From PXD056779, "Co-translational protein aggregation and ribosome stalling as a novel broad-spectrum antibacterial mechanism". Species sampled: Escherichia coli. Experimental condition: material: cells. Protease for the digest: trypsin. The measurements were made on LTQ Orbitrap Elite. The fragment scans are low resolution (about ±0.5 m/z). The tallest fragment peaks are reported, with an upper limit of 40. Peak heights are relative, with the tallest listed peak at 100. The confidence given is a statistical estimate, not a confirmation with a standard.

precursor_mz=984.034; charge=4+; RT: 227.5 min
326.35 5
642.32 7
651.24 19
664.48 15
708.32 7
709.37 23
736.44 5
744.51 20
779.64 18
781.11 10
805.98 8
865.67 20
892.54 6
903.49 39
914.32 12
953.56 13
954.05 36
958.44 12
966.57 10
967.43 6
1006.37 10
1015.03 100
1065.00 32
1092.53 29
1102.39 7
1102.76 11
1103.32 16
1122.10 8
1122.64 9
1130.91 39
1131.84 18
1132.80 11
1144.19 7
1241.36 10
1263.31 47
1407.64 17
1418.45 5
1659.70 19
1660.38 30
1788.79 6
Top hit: QVYLNVGNFLLGVAALGLDAVPIEGFDAAILDAEFGLK
Estimated confidence: uncertain
Other possibilities: nothing close
Matched peaks: {"y6": 664.48, "b13++": 709.37, "y7": 779.64, "b17++": 865.67, "y8": 892.54, "y17++": 903.49, "b20-H2O++": 1006.37, "b20++": 1015.03, "b21++": 1065.00, "y21++": 1102.76, "y22-H2O++": 1122.10, "y22++": 1130.91, "y17-NH3": 1788.79}